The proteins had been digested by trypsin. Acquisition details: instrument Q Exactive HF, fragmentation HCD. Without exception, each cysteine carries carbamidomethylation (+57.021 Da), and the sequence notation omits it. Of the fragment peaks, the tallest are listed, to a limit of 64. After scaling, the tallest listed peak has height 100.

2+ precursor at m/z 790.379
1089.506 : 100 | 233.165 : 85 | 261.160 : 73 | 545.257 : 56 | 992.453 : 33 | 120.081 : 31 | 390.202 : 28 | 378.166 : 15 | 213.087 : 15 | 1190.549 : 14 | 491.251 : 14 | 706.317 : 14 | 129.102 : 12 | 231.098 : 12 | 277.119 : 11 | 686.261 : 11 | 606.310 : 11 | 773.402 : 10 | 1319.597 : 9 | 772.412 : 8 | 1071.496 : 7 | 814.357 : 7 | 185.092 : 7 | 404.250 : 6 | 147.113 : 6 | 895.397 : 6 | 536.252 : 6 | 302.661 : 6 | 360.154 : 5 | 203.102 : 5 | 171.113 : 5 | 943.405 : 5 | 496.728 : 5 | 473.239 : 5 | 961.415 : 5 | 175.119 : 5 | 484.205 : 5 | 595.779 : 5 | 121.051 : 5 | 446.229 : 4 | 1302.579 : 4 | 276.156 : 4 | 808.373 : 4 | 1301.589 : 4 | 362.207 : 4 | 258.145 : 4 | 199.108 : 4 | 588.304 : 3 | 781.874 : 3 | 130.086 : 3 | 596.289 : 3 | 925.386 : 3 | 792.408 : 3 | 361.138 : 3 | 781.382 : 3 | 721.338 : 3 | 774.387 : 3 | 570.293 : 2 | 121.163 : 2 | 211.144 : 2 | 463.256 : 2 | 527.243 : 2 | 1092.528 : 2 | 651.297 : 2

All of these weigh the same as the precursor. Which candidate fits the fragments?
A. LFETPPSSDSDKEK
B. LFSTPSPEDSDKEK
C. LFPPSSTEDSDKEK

(A)

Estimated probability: 0.99
Assignments: {"imm. F": 120.081, "y1-H2O": 129.102, "y1-NH3": 130.086, "y1": 147.113, "int(TP-CO)": 171.113, "int(PS)": 185.092, "int(TP)": 199.108, "int(ET-CO)": 203.102, "int(ET-H2O)": 213.087, "int(ET)": 231.098, "a2": 233.165, "y2-H2O": 258.145, "b2": 261.160, "y2": 276.156, "int(FE)": 277.119, "int(FET-H2O)": 360.154, "a3": 362.207, "int(FET)": 378.166, "b3": 390.202, "y3": 404.250, "a4": 463.256, "b4-H2O": 473.239, "int(PPSSD)": 484.205, "b4": 491.251, "y9²⁺": 496.728, "y10-H2O²⁺": 536.252, "y10²⁺": 545.257, "b5-H2O": 570.293, "b5": 588.304, "y11²⁺": 595.779, "y5": 606.310, "y12-H2O²⁺": 651.297, "y6": 721.338, "y7": 808.373, "y8": 895.397, "y9": 992.453, "y10-H2O": 1071.496, "y10": 1089.506, "y11": 1190.549, "y12-H2O": 1301.589, "y12-NH3": 1302.579, "y12": 1319.597}